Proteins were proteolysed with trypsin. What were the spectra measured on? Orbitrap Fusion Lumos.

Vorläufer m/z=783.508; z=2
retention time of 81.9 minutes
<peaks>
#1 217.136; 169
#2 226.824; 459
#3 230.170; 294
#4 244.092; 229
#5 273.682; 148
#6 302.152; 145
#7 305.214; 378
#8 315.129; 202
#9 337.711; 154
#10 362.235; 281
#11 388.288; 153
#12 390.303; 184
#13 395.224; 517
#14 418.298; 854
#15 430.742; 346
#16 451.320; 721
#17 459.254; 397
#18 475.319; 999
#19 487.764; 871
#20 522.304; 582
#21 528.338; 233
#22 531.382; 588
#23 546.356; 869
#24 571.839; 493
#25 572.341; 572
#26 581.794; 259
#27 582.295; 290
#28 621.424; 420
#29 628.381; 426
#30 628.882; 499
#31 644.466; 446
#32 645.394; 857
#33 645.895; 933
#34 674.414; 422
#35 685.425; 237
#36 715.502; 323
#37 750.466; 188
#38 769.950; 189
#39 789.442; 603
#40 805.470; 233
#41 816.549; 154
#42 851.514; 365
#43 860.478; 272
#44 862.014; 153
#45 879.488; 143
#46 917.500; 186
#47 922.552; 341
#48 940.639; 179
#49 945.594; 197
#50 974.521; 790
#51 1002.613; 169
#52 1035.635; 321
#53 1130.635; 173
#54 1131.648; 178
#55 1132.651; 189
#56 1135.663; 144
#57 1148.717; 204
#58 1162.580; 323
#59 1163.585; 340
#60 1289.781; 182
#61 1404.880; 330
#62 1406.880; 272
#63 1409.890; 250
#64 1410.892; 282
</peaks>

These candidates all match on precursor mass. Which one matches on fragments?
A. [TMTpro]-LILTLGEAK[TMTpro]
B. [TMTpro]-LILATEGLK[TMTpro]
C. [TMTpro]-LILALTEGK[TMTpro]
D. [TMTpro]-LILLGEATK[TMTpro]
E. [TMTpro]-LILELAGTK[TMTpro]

B fits best.

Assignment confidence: near certain, 99%
Annotation: 305.21 -> whole tag, 390.30 -> a1, 418.30 -> b1, 451.32 -> y1, 531.38 -> b2, 621.42 -> y3, 644.47 -> b3, 715.50 -> b4, 750.47 -> y4, 816.55 -> b5, 851.51 -> y5, 922.55 -> y6, 945.59 -> b6, 1002.61 -> b7, 1035.64 -> y7, 1148.72 -> y8
Likely also present: [TMTpro]-GIAQDAGGMGLMIAFTPHDGK[TMTpro]K[TMTpro], 4+, precursor 782.69. Ions: 475.32 -> b2, 546.36 -> b3, 674.41 -> b4, 789.44 -> b5, 860.48 -> b6, 917.50 -> b7, 940.64 -> y3, 974.52 -> b8, 1162.58 -> b10, 1289.78 -> y6